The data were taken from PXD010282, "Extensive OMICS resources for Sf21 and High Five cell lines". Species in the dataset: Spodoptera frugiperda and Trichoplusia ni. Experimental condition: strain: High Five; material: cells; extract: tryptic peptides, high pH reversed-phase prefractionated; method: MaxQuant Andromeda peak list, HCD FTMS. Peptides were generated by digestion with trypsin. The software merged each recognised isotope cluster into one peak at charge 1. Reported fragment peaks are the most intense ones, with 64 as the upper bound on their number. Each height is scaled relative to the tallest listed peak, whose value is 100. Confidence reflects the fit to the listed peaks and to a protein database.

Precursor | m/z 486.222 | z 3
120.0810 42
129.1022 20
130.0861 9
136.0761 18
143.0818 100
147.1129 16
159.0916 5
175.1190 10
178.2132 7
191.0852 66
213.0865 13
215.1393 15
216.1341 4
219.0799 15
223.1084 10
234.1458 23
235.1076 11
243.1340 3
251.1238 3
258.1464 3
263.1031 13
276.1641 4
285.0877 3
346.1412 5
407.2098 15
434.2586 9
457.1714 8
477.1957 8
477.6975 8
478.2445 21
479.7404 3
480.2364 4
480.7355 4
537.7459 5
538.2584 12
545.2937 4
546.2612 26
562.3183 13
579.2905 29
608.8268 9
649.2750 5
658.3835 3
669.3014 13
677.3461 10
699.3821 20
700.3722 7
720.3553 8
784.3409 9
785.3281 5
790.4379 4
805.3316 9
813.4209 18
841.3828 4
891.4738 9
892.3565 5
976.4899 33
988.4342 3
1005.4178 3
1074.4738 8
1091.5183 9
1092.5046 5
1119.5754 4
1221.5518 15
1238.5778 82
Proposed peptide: SMFDYNHQSLSK
Match confidence: 99%
Molecular formula: C63H93N17O21S; Monoisotopic mass: 1455.6453 Da; Share of listed intensity explained: 57%; Taxon: Trichoplusia ni
Explained peaks:
1238.58 → y10
191.09 → a2
120.08 → imm. F
976.49 → y8
546.26 → y9²⁺
234.15 → y2
129.10 → y1-H2O
699.38 → y6
136.08 → imm. Y
813.42 → y7
147.11 → y1
219.08 → b2
1221.55 → y10-NH3
407.21 → y7²⁺
562.32 → y5
263.10 → internal FD
235.11 → internal FD-CO
1091.52 → y9
434.26 → y4
130.09 → y1-NH3
1074.47 → y9-NH3
537.75 → y9-NH3²⁺
480.74 → y8-NH3²⁺ 13C
216.13 → y2-H2O
480.24 → y8-NH3²⁺
545.29 → y5-NH3
479.74 → y8-H2O²⁺